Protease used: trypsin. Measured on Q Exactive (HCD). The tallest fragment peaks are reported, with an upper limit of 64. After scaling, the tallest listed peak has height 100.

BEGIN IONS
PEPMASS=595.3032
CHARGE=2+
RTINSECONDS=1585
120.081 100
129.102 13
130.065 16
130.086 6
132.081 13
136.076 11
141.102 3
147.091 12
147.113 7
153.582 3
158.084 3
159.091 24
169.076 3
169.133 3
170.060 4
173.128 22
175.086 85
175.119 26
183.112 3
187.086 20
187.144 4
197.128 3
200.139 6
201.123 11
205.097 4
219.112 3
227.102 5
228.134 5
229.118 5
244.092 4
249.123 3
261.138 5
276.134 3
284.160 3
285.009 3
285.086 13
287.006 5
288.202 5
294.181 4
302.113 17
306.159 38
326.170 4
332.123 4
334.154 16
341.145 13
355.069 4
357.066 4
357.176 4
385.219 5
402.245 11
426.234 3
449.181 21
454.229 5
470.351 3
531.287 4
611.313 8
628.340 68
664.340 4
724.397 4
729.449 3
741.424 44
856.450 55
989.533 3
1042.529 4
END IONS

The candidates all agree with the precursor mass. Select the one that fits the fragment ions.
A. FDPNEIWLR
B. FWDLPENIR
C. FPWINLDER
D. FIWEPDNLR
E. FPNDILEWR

FWDLPENIR, option B. Matches among the b and y ions: 3 for A, 10 for B, 2 for C, 4 for D and 2 for E.

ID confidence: 0.99
Fragment matches: 175.12 (y(1)) | 288.20 (y(2)) | 402.25 (y(3)) | 531.29 (y(4)) | 628.34 (y(5)) | 741.42 (y(6)) | 856.45 (y(7)) | 1042.53 (y(8)) | 334.15 (b(2)) | 449.18 (b(3)) | 385.22 (y(3)-NH3) | 611.31 (y(5)-NH3) | 724.40 (y(6)-NH3) | 306.16 (a(2)) | 200.14 (internal NI-CO) | 201.12 (internal DL-CO) | 227.10 (internal PE) | 228.13 (internal NI) | 229.12 (internal DL) | 244.09 (internal EN) | 302.11 (internal WD) | 326.17 (internal DLP) | 341.15 (internal PEN) | 357.18 (internal ENI) | 454.23 (internal LPEN) | 120.08 (F immonium) | 159.09 (W immonium)